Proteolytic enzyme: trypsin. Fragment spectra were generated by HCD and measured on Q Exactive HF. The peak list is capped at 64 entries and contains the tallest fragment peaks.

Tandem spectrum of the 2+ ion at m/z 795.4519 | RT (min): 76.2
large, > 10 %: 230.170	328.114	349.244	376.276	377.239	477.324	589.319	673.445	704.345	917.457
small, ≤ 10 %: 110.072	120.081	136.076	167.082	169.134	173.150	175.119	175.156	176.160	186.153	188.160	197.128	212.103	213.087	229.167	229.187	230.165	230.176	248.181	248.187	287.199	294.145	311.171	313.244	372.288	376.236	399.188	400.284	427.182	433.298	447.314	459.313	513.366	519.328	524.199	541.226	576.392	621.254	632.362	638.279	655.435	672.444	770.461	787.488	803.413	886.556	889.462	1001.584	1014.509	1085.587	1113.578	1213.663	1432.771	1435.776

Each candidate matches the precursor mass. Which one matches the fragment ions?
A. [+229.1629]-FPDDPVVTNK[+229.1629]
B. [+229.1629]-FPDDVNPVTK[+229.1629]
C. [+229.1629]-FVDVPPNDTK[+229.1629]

The answer is B, [+229.1629]-FPDDVNPVTK[+229.1629].

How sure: 99%
Explained peaks: immonium F = 120.081, internal PV-CO = 169.134, internal PV = 197.128, internal NP = 212.103, internal PD = 213.087, intact tag = 230.170, internal VNP = 311.171, internal PDD = 328.114, a_1 = 349.244, y_1 = 376.276, b_1 = 377.239, internal PDDV = 427.182, y_2-H2O = 459.313, y_2 = 477.324, internal PDDVN = 541.226, y_3 = 576.392, b_3 = 589.319, internal PDDVNP = 638.279, y_4-H2O = 655.435, y_4 = 673.445, b_4 = 704.345, y_5-NH3 = 770.461, y_5 = 787.488, b_5 = 803.413, y_6 = 886.556, a_6 = 889.462, b_6 = 917.457, y_7 = 1001.584, b_7 = 1014.509, a_8 = 1085.587, b_8 = 1113.578, y_9 = 1213.663